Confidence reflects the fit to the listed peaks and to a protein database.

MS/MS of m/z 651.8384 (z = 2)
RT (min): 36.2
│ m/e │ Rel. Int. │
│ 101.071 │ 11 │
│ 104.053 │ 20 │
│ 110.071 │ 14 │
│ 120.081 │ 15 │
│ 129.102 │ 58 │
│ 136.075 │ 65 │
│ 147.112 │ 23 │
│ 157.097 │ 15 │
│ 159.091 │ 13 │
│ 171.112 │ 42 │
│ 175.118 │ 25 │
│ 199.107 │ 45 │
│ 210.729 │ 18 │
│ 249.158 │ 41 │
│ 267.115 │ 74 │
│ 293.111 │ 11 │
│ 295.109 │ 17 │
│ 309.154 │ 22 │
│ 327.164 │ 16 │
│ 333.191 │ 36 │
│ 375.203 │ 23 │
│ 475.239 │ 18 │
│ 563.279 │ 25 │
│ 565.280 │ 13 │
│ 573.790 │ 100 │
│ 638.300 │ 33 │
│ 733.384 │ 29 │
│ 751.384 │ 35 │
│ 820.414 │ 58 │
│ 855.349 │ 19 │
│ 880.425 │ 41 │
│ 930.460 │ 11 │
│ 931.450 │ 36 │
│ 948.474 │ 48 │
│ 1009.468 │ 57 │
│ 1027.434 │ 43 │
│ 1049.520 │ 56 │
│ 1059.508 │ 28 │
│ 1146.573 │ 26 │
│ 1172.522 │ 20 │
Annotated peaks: 573.790: y10^2, 129.102: a2, 820.414: y7, 1049.520: y9, 948.474: y8, 199.107: int. PT, 171.112: int. GI, 931.450: y8-NH3, 333.191: y2, 733.384: y6, 1146.573: y10, 563.279: y4, 147.112: y1, 309.154: int. PTQ-H2O, 327.164: int. PTQ, 157.097: b2, 565.280: y10-NH3^2, 159.091: imm(W), 930.460: y8-H2O, 101.071: imm(Q)
Assignment: GVPTQSGITEWK [99%]
Modified residues: none
Theoretical neutral mass: 1301.6616 Da
Mass error: +0.5 ppm
Cleavages seen: 8 of 11
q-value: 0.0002
Peptide ends: one end was not made by the enzyme
Stretches of unproven order: G1-V2, G7-I8, T9-E10

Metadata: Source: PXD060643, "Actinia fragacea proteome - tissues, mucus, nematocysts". Biological source: Actinia fragacea. Peptides were produced with trypsin as the protease. MS instrument: Q Exactive HF.